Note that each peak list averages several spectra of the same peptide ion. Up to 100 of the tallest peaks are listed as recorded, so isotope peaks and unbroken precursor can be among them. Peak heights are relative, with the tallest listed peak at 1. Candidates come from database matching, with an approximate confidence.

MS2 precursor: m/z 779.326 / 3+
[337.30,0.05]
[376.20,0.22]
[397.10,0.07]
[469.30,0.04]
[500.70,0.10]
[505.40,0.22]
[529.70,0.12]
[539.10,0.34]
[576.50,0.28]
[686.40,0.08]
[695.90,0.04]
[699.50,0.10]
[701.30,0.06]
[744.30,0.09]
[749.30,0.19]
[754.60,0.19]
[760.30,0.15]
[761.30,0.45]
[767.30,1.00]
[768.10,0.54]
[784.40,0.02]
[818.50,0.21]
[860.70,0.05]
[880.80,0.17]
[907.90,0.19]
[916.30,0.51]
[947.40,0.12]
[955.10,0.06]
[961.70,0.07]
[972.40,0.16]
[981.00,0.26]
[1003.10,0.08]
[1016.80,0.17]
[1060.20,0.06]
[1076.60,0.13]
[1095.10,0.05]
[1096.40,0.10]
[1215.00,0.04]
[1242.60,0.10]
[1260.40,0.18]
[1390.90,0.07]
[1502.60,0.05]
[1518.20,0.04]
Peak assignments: 376.20 is y3 +TQK | 505.40 is y4 +E | 576.50 is y5 +A | 818.50 is y7 +NQ | 947.40 is y8 +E | 1076.60 is y9 +E | 539.10 is y9++ | 961.70 is y16++ | 1260.40 is b11 | 880.80 is b15++ | 916.30 is b16++ +A | 981.00 is b17++ +E | 1003.10 is y17-H2O++ | 1095.10 is y19-H2O++ | 1242.60 is b11-H2O | 686.40 is y6-H2O or b12-H2O++
Possible sequences:
1. ELATNDQEDDEEENQAETQK	0.90
Modifications: none
Matched intensity: 42%
Bond coverage: 7 of 19
Organism: Schizosaccharomyces pombe
Stretches of unproven order: E1-T4, N5-E11, N14-Q15, T18-K20

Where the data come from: Sample origin: Schizosaccharomyces pombe. These are CID spectra. Fragment masses are of low resolution, good to about 0.5 m/z.